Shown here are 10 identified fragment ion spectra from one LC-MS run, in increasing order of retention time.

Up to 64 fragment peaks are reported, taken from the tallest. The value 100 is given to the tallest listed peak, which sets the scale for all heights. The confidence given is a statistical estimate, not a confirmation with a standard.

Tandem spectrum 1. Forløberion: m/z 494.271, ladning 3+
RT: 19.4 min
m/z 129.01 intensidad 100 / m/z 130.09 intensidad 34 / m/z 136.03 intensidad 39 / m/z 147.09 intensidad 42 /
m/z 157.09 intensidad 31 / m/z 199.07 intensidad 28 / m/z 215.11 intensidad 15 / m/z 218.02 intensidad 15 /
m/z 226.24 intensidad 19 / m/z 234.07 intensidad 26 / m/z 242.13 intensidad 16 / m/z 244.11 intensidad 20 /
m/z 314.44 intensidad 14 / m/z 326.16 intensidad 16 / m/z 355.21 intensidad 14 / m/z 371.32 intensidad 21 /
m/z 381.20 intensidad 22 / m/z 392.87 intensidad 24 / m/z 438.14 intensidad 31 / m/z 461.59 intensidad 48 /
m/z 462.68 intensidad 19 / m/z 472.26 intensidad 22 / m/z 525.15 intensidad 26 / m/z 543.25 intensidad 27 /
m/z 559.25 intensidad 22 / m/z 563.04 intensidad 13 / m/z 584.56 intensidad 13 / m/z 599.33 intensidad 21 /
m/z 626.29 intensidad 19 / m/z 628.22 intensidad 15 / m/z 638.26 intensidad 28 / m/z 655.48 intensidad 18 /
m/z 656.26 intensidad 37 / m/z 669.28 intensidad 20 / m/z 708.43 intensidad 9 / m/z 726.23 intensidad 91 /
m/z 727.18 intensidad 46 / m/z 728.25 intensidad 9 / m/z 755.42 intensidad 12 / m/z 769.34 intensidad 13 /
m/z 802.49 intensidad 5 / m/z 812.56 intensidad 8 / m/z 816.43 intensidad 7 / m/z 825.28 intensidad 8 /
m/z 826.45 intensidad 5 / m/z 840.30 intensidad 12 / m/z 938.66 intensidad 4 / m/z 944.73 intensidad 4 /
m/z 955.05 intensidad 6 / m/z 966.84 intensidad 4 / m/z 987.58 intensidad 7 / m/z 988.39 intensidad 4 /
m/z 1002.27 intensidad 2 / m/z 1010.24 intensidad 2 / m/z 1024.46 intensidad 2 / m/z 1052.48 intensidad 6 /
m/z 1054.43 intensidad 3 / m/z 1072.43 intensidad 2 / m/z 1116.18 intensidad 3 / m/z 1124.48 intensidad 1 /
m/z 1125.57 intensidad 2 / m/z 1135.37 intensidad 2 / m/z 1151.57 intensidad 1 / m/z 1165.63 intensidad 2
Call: ALKETLVGGSSGFSK
ID confidence: 99%
What each peak is: y1-H2O = 129.01, y1 = 147.09, a2 = 157.09, y2 = 234.07, y7-H2O²⁺ = 326.16, y3 = 381.20, y4 = 438.14, y5 = 525.15, b5 = 543.25, y12²⁺ = 584.56, b6-H2O = 638.26, b6 = 656.26, y7 = 669.28, y8 = 726.23, y8 iso1 = 727.18, b7 = 755.42, b8 = 812.56, y9 = 825.28, y9 iso1 = 826.45

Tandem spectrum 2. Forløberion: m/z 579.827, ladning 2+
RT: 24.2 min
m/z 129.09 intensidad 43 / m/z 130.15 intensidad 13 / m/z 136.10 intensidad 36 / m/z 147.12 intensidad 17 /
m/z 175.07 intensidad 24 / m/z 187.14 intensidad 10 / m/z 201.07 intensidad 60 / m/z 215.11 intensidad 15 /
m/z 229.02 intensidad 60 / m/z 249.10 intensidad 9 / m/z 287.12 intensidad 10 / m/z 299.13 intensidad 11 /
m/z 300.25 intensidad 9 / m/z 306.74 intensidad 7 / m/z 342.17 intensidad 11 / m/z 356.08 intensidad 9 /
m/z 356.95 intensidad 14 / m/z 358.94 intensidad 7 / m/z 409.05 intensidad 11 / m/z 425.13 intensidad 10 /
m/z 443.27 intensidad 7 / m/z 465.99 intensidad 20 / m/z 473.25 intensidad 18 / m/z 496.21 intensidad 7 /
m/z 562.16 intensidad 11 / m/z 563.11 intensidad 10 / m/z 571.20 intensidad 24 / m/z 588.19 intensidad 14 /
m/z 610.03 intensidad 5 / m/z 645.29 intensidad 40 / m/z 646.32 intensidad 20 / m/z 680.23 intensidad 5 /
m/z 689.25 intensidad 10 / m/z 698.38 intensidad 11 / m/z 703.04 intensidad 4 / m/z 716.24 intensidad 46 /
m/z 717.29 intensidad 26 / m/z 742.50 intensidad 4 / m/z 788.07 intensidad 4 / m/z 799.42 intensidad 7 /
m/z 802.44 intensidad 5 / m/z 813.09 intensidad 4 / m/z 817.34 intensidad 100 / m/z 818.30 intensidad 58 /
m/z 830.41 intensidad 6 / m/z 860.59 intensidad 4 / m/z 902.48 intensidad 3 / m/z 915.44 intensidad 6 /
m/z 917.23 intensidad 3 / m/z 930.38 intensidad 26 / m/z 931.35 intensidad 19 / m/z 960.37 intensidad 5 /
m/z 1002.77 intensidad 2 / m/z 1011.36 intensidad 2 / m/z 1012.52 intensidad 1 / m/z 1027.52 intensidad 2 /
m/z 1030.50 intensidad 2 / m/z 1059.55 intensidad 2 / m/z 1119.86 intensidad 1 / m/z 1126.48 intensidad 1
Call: DLITAGDAVRK
ID confidence: 99%
What each peak is: y1-H2O = 129.09, y1 = 147.12, a2 = 201.07, b2 = 229.02, b3 = 342.17, y8²⁺ = 409.05, b4-H2O = 425.13, b4 = 443.27, y9²⁺ = 465.99, y4 = 473.25, b5-H2O = 496.21, y5 = 588.19, y6 = 645.29, y6 iso1 = 646.32, y7-H2O = 698.38, y7 = 716.24, y7 iso1 = 717.29, y8-H2O = 799.42, y8 = 817.34, y8 iso1 = 818.30, y9 = 930.38, y9 iso1 = 931.35

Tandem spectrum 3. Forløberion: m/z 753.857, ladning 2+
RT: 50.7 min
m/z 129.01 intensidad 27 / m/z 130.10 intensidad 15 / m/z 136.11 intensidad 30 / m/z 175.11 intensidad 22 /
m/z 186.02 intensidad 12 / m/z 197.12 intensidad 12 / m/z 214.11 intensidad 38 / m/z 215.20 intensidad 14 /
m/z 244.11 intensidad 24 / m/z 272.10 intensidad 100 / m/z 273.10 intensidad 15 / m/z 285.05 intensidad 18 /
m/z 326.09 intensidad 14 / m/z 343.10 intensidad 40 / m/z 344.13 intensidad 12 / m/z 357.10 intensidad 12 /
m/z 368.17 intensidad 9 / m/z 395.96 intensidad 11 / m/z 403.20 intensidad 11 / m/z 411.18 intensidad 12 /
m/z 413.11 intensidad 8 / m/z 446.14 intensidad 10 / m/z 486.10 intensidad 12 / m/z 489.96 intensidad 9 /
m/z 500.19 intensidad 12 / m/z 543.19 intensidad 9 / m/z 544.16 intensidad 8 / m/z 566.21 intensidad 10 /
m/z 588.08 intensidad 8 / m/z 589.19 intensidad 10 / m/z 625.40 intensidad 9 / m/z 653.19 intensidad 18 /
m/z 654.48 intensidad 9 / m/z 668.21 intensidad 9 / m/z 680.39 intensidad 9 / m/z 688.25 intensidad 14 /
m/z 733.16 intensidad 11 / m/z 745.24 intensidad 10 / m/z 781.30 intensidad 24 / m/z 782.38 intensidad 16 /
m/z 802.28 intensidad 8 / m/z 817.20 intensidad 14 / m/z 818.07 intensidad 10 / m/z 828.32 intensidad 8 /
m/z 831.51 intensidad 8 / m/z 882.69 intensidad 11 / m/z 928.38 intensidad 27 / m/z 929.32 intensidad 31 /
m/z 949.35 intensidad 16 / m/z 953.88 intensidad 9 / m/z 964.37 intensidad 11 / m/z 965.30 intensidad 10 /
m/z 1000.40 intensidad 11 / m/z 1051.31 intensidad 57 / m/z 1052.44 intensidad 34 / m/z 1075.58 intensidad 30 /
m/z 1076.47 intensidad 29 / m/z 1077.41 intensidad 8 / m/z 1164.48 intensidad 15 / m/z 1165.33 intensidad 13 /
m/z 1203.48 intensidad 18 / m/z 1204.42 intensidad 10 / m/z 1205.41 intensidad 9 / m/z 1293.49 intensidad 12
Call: VNEISFEVDSDPR
ID confidence: 99%
What each peak is: y1 = 175.11, a2 = 186.02, b2-NH3 = 197.12, b2 = 214.11, y2 = 272.10, b3-NH3 = 326.09, b3 = 343.10, b5 = 543.19, y5 = 589.19, y6 = 688.25, b7-NH3 = 802.28, y7 = 817.20, y8 = 964.37, y9 = 1051.31, y9 iso1 = 1052.44, y10 = 1164.48, y10 iso1 = 1165.33, y11 = 1293.49

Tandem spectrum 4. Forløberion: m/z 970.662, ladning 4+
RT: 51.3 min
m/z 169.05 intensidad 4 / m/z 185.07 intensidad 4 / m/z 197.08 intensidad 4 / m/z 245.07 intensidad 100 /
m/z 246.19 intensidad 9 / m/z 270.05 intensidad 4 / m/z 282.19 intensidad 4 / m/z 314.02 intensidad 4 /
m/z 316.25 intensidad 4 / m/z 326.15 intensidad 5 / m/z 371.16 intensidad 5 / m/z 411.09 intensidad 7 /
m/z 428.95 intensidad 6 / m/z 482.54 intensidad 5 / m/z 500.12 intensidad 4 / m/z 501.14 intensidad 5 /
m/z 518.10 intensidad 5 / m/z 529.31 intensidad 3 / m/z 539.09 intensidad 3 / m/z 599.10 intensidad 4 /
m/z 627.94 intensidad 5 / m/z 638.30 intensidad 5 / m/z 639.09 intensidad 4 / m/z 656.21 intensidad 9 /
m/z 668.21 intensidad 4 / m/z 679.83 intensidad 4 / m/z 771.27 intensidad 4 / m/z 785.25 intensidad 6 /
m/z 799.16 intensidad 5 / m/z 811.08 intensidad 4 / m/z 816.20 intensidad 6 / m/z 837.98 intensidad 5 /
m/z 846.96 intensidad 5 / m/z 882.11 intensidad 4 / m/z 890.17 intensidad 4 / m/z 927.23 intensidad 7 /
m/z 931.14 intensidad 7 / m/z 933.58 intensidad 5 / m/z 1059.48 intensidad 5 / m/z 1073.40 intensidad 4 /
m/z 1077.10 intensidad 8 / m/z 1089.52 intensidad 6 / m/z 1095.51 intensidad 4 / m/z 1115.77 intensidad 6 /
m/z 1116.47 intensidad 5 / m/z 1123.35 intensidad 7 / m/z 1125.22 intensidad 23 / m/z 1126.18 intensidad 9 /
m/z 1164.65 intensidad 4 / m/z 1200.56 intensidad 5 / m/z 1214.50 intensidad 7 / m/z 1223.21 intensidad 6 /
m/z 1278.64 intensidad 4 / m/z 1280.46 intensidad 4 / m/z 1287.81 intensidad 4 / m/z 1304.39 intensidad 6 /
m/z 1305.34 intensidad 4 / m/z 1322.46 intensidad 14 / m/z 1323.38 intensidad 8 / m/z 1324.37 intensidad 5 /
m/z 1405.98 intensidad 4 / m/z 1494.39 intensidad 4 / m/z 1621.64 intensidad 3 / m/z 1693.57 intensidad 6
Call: AEPSEHPASEEGTPSDAPTDDGAPVETSEAGVEDTTAPE
ID confidence: 90%
What each peak is: y2 = 245.07, a3 = 270.05, y3 = 316.25, b6²⁺ = 326.15, b17²⁺ = 846.96, b22²⁺ = 1089.52, b23²⁺ = 1125.22, b25²⁺ = 1223.21, b26²⁺ = 1287.81, b13 = 1322.46, b13 iso1 = 1323.38, b16 = 1621.64

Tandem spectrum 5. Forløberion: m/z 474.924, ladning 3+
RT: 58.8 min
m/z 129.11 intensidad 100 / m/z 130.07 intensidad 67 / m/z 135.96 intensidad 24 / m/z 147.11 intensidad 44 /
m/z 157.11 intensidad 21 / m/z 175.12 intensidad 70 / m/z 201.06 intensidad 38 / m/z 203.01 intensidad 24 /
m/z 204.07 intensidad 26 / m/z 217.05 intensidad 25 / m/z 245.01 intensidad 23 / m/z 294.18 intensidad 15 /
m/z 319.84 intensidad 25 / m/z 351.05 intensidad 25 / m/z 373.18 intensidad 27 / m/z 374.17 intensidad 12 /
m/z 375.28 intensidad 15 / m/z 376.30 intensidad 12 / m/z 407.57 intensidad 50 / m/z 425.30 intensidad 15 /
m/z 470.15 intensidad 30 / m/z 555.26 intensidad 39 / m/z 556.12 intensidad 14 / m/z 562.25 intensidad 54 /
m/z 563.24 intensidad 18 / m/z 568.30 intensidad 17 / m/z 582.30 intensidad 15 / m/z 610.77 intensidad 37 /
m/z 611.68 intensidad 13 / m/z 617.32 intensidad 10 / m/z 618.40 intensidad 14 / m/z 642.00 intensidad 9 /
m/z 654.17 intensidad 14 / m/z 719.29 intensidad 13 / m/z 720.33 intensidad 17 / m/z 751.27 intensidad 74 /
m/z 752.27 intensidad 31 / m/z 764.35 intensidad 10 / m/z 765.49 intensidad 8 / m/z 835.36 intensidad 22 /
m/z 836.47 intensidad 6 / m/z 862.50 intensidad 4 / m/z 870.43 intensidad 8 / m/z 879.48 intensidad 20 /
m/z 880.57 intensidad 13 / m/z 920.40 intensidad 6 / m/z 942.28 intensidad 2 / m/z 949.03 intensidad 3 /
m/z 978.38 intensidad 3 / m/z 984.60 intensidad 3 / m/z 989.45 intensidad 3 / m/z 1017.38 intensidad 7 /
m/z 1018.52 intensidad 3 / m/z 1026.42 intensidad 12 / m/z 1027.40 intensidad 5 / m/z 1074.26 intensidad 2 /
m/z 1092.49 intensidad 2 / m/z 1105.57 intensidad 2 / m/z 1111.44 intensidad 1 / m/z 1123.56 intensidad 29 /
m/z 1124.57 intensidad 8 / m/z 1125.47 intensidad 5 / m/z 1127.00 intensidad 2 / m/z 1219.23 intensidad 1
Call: MAPPFKPVGFFGK
ID confidence: 99%
What each peak is: y1-H2O = 129.11, y1 = 147.11, a2 = 175.12, b2 = 203.01, y2 = 204.07, y8³⁺ = 294.18, y3 = 351.05, y10³⁺ = 375.28, y11³⁺ = 407.57, y5 = 555.26, y5 iso1 = 556.12, y10²⁺ = 562.25, y11²⁺ or b11²⁺ = 610.77, y7 = 751.27, y7 iso1 = 752.27, y8-NH3 = 862.50, y8 = 879.48, y8 iso1 = 880.57, y9 = 1026.42, y9 iso1 = 1027.40, y10 = 1123.56, y10 iso1 = 1124.57

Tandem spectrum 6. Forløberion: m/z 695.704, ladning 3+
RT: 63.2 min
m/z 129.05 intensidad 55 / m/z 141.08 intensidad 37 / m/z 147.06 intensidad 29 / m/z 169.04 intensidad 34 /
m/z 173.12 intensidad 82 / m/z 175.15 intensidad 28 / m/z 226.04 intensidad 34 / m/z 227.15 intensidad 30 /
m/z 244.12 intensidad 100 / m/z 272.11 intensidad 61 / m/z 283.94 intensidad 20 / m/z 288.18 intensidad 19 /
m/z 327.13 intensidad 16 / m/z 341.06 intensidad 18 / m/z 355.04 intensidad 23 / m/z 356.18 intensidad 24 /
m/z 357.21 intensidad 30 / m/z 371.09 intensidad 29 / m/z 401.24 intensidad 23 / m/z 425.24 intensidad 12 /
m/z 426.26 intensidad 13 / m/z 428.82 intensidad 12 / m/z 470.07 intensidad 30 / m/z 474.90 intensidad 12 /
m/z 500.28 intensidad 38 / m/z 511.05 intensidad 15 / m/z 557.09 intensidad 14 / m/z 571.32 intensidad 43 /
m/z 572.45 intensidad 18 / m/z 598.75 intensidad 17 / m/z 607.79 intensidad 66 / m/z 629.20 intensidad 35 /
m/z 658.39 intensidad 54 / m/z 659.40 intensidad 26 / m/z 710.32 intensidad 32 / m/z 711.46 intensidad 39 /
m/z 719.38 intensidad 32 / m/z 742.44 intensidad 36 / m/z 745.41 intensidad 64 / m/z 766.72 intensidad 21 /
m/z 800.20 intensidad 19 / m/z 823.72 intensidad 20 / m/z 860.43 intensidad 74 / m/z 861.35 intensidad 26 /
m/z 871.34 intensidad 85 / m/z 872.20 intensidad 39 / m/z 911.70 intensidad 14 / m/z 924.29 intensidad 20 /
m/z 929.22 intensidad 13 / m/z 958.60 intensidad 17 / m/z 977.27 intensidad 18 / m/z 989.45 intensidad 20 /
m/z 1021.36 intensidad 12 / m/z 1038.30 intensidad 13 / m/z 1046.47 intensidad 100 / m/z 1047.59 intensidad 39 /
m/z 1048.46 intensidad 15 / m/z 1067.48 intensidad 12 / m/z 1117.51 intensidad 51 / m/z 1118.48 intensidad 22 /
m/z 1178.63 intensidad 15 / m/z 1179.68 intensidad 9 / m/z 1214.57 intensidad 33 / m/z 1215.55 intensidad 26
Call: KQVWSLEPAGEDSSAVLLR
ID confidence: 99%
What each peak is: b2²⁺ = 129.05, y1 = 175.15, b4²⁺ = 272.11, y2 = 288.18, b3 = 356.18, y3 = 401.24, y4 = 500.28, y5 = 571.32, y5 iso1 = 572.45, y12-H2O²⁺ = 598.75, y12²⁺ = 607.79, b5 = 629.20, y6 = 658.39, y6 iso1 = 659.40, b6 = 742.44, y7 = 745.41, y8 = 860.43, y8 iso1 = 861.35, b7 = 871.34, b7 iso1 = 872.20, y9 = 989.45, y10 = 1046.47, y10 iso1 = 1047.59, y11 = 1117.51, y11 iso1 = 1118.48, y12 = 1214.57, y12 iso1 = 1215.55

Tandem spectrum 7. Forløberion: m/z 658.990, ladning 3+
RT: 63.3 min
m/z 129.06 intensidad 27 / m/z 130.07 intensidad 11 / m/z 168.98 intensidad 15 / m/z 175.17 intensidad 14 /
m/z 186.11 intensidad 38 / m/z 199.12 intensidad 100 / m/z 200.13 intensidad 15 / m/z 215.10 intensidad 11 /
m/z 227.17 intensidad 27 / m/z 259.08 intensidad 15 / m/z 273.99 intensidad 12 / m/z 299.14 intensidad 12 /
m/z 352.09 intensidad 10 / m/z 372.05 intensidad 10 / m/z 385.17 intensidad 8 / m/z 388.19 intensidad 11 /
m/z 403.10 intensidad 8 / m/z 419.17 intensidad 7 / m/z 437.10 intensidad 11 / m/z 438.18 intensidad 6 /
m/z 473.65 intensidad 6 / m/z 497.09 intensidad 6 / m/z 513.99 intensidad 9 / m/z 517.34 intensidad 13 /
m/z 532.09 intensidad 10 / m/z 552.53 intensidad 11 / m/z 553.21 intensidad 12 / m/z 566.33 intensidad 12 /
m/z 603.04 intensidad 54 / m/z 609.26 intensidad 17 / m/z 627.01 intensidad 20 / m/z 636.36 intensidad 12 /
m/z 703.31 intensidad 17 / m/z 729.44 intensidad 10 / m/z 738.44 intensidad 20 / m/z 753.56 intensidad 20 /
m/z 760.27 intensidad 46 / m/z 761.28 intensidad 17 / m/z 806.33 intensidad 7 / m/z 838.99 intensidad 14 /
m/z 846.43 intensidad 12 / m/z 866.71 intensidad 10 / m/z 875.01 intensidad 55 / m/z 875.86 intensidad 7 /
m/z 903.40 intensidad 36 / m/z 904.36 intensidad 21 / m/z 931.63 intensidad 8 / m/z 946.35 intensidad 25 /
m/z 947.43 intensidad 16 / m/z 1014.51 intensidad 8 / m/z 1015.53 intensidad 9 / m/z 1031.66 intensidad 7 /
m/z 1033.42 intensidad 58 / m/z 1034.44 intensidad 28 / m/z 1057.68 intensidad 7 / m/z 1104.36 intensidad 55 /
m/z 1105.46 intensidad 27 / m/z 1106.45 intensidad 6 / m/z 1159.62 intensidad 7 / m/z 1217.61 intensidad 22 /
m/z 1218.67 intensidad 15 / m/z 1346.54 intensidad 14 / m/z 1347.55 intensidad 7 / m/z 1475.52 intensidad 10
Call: LLGSEEELASWGHEYVR
ID confidence: 99%
What each peak is: y1 = 175.17, b4²⁺ = 186.11, a2 = 199.12, b2 = 227.17, y2 = 273.99, y5²⁺ = 352.09, y3-H2O = 419.17, y3 = 437.10, y7²⁺ = 473.65, y8²⁺ = 517.34, y9²⁺ = 553.21, y4 = 566.33, y10²⁺ = 609.26, y5 = 703.31, y12-H2O²⁺ = 729.44, y12²⁺ = 738.44, y6 = 760.27, y6 iso1 = 761.28, y14²⁺ = 846.43, y15²⁺ = 875.01, y16²⁺ = 931.63, y7 = 946.35, y7 iso1 = 947.43, y8 = 1033.42, y8 iso1 = 1034.44, y9 = 1104.36, y9 iso1 = 1105.46, y10 = 1217.61, y10 iso1 = 1218.67, y11 = 1346.54, y11 iso1 = 1347.55, y12 = 1475.52

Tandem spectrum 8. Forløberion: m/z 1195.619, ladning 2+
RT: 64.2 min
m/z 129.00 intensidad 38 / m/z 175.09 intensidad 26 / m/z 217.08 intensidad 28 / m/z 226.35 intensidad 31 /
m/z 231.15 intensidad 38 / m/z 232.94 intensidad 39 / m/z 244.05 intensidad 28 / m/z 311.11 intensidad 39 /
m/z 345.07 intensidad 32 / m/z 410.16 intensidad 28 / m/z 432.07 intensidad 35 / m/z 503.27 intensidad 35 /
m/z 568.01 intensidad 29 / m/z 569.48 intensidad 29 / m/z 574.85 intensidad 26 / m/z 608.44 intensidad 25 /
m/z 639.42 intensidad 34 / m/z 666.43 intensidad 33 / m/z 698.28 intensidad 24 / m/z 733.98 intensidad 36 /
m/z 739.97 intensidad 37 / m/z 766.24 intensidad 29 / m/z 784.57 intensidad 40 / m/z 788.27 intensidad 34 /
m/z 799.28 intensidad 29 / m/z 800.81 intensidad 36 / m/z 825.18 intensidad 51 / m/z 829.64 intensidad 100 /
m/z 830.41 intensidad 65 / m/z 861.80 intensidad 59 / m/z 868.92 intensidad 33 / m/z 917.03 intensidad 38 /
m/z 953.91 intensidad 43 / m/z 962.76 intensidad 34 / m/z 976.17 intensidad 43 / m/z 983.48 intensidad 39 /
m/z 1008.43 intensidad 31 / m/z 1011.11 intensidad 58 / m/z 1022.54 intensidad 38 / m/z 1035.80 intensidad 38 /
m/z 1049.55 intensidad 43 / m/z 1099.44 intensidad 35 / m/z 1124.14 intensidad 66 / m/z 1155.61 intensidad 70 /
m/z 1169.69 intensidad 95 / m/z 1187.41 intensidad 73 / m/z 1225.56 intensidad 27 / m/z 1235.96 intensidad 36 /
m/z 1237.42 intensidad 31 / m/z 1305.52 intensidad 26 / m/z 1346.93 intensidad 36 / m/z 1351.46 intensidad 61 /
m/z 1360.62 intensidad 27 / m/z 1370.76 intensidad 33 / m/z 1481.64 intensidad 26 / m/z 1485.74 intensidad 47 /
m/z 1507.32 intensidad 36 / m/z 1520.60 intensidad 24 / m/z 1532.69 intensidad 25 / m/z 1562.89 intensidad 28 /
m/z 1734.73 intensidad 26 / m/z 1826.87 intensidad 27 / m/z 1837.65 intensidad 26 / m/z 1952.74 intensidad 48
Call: KQVFDSTVDNSQLVLQIDNAR
ID confidence: 90%
What each peak is: y1 = 175.09, b4 = 503.27, b10²⁺ = 568.01, y6-H2O = 698.28, b7-H2O = 788.27, y7 = 829.64, y10 = 1169.69, y12 = 1370.76, y13 = 1485.74

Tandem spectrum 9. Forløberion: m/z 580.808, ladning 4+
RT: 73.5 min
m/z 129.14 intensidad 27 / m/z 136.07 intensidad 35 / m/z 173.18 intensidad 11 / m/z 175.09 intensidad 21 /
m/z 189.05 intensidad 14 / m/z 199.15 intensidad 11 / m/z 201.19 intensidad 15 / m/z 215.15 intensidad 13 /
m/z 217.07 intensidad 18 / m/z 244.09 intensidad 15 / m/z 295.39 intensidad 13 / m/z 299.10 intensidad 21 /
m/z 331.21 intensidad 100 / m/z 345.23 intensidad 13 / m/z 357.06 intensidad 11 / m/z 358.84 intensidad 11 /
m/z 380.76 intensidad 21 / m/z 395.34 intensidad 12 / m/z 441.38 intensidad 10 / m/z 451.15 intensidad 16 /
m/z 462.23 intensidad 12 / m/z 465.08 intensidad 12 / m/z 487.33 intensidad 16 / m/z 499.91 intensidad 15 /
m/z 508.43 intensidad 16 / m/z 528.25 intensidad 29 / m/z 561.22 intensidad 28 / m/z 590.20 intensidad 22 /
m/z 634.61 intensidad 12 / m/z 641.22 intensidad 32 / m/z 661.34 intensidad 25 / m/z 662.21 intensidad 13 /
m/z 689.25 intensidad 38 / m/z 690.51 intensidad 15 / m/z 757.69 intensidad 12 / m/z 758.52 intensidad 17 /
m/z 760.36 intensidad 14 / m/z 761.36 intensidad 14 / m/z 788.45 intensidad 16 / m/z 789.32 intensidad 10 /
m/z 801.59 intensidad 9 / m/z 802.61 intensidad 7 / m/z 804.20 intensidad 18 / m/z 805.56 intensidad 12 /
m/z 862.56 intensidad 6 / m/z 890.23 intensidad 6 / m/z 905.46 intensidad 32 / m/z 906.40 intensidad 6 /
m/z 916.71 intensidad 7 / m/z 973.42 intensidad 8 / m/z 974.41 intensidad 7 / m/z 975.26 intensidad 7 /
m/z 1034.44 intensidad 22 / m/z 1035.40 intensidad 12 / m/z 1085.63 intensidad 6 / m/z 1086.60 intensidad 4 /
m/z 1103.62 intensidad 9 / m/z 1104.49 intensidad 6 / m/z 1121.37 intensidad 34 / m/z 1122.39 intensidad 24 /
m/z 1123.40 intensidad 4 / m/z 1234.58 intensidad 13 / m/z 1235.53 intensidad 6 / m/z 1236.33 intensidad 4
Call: TGFRQVVQGLLSETYLESHR
ID confidence: 99%
What each peak is: immonium Y = 136.07, y1 = 175.09, b6²⁺ = 345.23, b4 = 462.23, b9²⁺ = 487.33, y4 = 528.25, y9²⁺ = 561.22, b5 = 590.20, y5 = 641.22, a6 = 661.34, b6 = 689.25, a7 = 760.36, b7 = 788.45, y6 = 804.20, y7 = 905.46, y7 iso1 = 906.40, b9 = 973.42, y8 = 1034.44, y8 iso1 = 1035.40, y9 = 1121.37, y9 iso1 = 1122.39, y10 = 1234.58, y10 iso1 = 1235.53

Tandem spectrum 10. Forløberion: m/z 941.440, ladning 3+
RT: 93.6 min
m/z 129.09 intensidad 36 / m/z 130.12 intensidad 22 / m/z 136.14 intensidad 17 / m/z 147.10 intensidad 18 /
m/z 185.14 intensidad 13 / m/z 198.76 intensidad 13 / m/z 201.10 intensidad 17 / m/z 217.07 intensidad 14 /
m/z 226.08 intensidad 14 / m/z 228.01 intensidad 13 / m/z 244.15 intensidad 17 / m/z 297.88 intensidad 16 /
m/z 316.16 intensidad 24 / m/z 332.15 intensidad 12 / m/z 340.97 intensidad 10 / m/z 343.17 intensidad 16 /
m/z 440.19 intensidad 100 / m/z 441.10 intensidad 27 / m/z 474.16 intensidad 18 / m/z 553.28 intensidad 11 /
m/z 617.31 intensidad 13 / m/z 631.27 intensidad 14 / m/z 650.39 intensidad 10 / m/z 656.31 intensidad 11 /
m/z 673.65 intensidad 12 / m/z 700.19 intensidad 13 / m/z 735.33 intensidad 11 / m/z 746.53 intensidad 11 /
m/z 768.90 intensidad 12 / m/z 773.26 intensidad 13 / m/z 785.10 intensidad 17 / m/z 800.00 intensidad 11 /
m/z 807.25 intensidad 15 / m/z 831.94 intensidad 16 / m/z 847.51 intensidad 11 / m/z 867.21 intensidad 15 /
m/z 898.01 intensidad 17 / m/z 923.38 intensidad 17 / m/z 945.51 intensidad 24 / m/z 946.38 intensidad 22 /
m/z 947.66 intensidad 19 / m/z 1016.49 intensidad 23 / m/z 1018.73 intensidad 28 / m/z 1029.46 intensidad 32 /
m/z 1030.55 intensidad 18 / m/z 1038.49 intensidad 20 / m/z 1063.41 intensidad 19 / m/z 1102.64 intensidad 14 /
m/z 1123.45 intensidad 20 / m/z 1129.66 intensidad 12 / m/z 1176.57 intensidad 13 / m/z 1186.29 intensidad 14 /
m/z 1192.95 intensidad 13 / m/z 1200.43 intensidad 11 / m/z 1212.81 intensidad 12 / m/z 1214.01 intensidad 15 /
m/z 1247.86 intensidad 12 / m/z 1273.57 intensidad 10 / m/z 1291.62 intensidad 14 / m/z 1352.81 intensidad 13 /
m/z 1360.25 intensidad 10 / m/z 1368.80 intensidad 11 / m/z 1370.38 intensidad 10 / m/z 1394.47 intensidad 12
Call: TDVWETGQSDGDDGTEIASSAFLPPVK
ID confidence: 99%
What each peak is: y1-H2O = 129.09, y1 = 147.10, b2 = 217.07, b3 = 316.16, y3 = 343.17, y4 = 440.19, y4 iso1 = 441.10, y5 = 553.28, b5 = 631.27, b16²⁺ = 847.51, y9 = 945.51, y10 = 1016.49, y11 = 1129.66, b11 = 1176.57, b12-H2O = 1273.57, b12 = 1291.62

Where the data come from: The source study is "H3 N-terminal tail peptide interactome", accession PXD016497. The sample is from Xenopus laevis. Streptavidin beads carrying biotinylated H3.3 tail peptides incubated with interphase or mitotic egg extracts, washed, on-bead trypsin/LysC digestion, C18 StageTip desalting; RSLCnano nanoLC coupled to an Orbitrap Fusion Tribrid; Sequest HF search (Proteome Discoverer). Recorded for this sample: material: egg extract; extract: biotinylated H3.3 N-terminal tail peptide pull-down, streptavidin beads. Cleavage enzyme: trypsin. Fragmentation by HCD. MS2 resolution: low (0.5 m/z tolerance).